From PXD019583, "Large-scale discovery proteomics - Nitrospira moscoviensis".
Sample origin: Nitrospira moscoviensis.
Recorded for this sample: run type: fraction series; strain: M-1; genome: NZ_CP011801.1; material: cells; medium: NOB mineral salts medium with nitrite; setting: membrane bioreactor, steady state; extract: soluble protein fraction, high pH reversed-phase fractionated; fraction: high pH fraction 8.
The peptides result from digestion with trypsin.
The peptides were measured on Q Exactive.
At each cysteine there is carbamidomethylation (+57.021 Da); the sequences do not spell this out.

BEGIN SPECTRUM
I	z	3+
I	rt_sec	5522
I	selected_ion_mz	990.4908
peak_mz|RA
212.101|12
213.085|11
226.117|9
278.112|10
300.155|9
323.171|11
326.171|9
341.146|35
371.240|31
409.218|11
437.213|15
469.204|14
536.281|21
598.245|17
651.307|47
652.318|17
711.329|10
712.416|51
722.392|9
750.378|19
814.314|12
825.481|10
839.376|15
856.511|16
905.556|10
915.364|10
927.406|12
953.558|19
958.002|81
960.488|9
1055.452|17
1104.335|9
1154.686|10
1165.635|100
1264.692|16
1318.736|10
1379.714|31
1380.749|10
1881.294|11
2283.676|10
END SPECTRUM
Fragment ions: 371.240 y3 +PVR | 712.416 y6 +PML | 825.481 y7 +L | 953.558 y8 +Q | 1165.635 y10 +PD | 1264.692 y11 +V | 1379.714 y12 +D | 958.002 y17^2+ | 814.314 b7 | 927.406 b8 +I | 1055.452 b9 +Q | 212.101 internal PN | 213.085 internal DP | 226.117 internal QP | 323.171 internal QPP | 341.146 internal PNE | 437.213 internal PPQN | 469.204 internal PNEQ | 536.281 internal PPQNV | 598.245 internal PNEQE | 651.307 internal PPQNVD | 711.329 internal PNEQEI
Peptide candidates:
- TDPNEQEIQPPQNVDVPDQLPMLPVR - strong, 90%
Molecular formula: C128H205N35O44S | Theoretical neutral mass: 2968.4600 Da | Mass error: -3.2 ppm | Bonds covered: 10 of 25 | Source protein: Lon protease (lon, A0A0K2GGH6) | Observed mass: 2968.451 Da | Order not fixed by the main ion series: T1-E7, P10-V14, P17-D18, P21-L23, P24-R26